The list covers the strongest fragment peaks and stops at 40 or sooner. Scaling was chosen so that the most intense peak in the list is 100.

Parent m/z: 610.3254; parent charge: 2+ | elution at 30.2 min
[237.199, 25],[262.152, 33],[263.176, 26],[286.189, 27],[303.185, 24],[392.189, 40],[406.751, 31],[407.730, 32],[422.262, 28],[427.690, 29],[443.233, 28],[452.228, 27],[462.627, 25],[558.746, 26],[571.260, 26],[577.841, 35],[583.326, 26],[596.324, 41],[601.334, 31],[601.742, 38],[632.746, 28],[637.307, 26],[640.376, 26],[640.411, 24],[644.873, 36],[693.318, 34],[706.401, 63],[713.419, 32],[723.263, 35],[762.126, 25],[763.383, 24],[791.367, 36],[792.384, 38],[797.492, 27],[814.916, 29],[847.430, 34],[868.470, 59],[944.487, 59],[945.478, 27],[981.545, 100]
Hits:
1. KFPPLGGGGGIGY [99%]
Chemical formula: C58H86N14O15; Calculated mass: 1218.6397 Da; Share of listed intensity explained: 27%; Organism: Homo sapiens; Specificity: one end was not made by the enzyme; Residues whose order the peaks leave open: K1-F2, P4-L5, G12-Y13
Ions assigned: parent-H2O 2+ (601.334) | y8 (637.307) | b6 (640.376) | y10 (847.430) | b10 (868.470) | y11 (944.487) | y11 isotope (945.478) | b11 (981.545)

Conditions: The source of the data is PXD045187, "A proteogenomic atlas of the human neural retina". Sampled organism(s): Homo sapiens. Sample details: material: neural retina; clinical group: healthy (no visual impairment). Digest: chymotrypsin. The experiment used timsTOF Pro 2 as its mass spectrometer.